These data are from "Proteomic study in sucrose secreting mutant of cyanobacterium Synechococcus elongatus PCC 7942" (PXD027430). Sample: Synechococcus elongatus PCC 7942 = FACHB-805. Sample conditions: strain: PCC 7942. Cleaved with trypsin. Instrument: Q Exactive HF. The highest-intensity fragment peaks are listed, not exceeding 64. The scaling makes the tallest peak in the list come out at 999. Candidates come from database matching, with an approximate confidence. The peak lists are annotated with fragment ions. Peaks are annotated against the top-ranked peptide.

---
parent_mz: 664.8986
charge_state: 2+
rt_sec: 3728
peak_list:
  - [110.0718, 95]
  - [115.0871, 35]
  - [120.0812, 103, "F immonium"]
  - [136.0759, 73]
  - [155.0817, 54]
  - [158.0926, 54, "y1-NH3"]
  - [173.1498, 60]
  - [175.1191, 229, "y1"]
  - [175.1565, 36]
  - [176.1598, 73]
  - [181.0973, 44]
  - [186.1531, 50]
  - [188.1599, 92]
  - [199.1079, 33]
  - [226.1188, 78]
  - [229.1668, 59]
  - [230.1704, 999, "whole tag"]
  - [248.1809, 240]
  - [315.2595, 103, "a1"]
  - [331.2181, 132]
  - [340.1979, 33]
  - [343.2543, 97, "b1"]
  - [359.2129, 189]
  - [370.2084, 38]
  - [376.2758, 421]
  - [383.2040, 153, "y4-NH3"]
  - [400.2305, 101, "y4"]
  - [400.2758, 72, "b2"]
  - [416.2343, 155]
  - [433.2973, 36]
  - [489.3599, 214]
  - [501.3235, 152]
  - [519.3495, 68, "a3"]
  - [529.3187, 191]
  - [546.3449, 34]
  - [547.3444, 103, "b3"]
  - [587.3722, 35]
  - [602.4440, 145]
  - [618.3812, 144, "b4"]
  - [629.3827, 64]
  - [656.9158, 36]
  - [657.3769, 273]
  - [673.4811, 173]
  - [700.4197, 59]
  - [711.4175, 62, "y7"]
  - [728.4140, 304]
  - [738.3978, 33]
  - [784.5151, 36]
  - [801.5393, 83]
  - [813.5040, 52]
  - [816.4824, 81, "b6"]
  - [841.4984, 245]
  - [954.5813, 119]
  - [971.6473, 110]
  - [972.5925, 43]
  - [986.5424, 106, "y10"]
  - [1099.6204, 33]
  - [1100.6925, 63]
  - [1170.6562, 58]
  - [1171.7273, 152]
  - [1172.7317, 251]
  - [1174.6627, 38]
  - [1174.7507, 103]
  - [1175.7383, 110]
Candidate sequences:
1. [TMT6plex]-LGFAPTIPGAR	firm
Formula: C59[13C]4H102N15[15N]O15
Monoisotopic mass: 1327.7815 Da
Precursor error: +0.9 ppm
Bonds covered: 7 of 10
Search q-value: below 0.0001
Neutral mass: 1327.783 Da
Residues whose order the peaks leave open: P5-T6, P8-A10
Apparently also in the isolation window: [TMT6plex]-EGLQALLK[TMT6plex]/2 at m/z 665.43, with y1 = 376.28 | b2 = 416.23 | y2 = 489.36 | b3 = 529.32 | y3 = 602.44 | b4 = 657.38 | y4 = 673.48 | b5 = 728.41 | y5 = 801.54 | b6 = 841.50 | b7 = 954.58 | y7 = 971.65